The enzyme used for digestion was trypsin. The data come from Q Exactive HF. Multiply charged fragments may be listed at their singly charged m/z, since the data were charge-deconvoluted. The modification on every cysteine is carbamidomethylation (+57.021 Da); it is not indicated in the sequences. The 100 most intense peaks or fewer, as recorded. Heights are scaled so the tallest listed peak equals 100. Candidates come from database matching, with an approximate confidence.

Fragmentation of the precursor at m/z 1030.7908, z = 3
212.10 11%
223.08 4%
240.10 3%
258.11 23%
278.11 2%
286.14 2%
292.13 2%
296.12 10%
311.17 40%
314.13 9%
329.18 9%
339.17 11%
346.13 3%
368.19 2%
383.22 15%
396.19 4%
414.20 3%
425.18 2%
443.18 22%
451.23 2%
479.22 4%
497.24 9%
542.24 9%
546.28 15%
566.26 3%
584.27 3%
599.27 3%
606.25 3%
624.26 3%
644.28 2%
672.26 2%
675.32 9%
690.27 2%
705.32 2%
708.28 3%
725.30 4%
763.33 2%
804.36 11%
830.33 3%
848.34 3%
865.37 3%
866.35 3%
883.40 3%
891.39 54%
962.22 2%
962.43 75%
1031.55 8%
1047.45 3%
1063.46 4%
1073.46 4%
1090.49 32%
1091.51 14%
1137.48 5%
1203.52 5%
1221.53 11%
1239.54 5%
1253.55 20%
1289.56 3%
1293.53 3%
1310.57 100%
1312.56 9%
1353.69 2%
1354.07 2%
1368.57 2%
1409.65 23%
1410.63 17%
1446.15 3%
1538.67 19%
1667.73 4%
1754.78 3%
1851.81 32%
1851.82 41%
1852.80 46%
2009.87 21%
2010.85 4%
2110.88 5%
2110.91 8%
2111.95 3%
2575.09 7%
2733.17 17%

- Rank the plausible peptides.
  EAGVGTSTNYTGTPSEEVGYQASEEYAHR (99%)

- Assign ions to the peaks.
    240.10 b3-H2O
  258.11 b3
  278.11 int. NY
  286.14 int. TPS
  292.13 int. YQ
  296.12 int. PSE-H2O
  314.13 int. PSE
  339.17 b4-H2O
  346.13 int. SEE
  383.22 y3
  396.19 b5-H2O
  414.20 b5
  443.18 int. PSEE
  497.24 b6-H2O
  542.24 int. PSEEV
  546.28 y4
  584.27 b7-H2O
  599.27 int. PSEEVG
  675.32 y5
  705.32 y12^2
  804.36 y6
  891.39 y7
  962.43 y8
  1047.45 y19-NH3^2
  1063.46 b11-H2O
  1073.46 y9-NH3
  1090.49 y9
  1221.53 b13-H2O
  1239.54 b13
  1253.55 y10
  1293.53 y11-NH3
  1310.57 y11
  1409.65 y12
  1538.67 y13
  1667.73 y14
  1754.78 y15
  1851.81 y16
  1852.80 y16 13C
  2009.87 y18
  2110.91 y19

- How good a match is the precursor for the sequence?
  The computed m/z is 1030.7902; the error is therefore +0.6 ppm.

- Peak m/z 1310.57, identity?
  The ion observed at m/z 1310.57 is y11. It represents the last 11 residues (GYQASEEYAHR), charge 1+.

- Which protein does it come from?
  Altered inheritance of mitochondria protein 21 (BJF96_g2943, A0AA44WLL6), residues 307 to 335 (shared; other genes: 1).

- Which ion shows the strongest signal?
  Peak at m/z 1310.57, assigned y11: the last 11 residues (GYQASEEYAHR), charge 1+.